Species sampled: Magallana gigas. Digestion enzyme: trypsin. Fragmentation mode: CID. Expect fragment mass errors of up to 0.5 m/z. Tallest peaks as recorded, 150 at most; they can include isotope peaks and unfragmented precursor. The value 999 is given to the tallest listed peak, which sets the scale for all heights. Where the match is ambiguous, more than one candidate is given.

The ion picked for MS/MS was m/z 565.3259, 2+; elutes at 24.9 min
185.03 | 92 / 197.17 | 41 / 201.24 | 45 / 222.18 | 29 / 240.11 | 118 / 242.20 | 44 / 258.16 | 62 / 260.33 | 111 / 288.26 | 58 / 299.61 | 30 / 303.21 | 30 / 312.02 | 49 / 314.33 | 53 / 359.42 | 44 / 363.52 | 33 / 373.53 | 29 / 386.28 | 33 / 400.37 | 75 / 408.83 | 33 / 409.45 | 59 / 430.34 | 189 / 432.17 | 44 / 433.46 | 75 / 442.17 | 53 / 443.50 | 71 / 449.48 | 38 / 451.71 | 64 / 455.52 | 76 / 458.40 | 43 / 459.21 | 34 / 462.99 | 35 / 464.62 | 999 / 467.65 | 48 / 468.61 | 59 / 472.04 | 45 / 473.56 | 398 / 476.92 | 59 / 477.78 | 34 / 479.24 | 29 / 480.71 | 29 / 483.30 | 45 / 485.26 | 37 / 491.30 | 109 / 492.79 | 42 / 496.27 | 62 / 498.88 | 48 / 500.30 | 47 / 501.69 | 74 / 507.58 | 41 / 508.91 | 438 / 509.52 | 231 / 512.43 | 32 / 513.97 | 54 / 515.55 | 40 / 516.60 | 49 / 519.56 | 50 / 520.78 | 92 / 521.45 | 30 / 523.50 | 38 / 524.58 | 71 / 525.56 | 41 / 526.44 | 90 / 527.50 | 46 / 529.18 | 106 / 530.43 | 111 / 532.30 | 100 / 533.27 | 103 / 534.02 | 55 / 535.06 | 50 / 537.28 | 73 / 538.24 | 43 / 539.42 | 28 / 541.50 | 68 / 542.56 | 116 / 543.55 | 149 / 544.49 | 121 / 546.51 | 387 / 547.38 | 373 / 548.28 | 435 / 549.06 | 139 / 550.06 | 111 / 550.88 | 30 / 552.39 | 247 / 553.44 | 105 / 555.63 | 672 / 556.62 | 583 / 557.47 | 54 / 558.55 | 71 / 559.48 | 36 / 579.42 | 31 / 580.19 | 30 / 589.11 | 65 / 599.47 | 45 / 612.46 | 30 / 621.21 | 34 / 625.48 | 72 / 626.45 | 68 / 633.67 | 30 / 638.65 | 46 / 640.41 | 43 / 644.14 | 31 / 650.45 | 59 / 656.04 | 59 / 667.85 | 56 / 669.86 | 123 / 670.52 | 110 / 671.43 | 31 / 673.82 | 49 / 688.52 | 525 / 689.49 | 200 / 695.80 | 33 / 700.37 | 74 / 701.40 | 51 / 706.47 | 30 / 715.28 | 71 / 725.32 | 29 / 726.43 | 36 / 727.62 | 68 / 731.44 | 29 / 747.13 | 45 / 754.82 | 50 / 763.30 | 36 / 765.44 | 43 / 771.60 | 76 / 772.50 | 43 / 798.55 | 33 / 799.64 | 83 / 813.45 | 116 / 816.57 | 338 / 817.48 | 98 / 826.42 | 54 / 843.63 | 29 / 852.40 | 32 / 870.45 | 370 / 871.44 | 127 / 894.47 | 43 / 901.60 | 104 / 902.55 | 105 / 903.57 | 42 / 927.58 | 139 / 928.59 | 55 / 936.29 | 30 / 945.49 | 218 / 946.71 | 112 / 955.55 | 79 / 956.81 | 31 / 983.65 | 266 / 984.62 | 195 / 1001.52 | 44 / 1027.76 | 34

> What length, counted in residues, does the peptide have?
10 residues in total.

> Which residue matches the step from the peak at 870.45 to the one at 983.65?
The gap comes to 113.20. The residue that fits is leucine or isoleucine (L/I), residue mass 113.08.

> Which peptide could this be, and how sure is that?
LAEKEEAVLK
Estimated confidence: 99%
Lower-ranked matches: none

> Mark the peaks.
* 688.52 = y6
* 508.91 = y9++
* 473.56 = y8++
* 870.45 = b8
* 816.57 = y7
* 983.65 = b9
* 945.49 = y8
* 689.49 = y6 isotope
* 984.62 = b9 isotope
* 430.34 = y4
* 927.58 = y8-H2O
* 871.44 = b8 isotope
* 260.33 = y2
* 670.52 = y6-H2O
* 817.48 = y7 isotope
* 185.03 = b2
* 700.37 = b6
* 359.42 = y3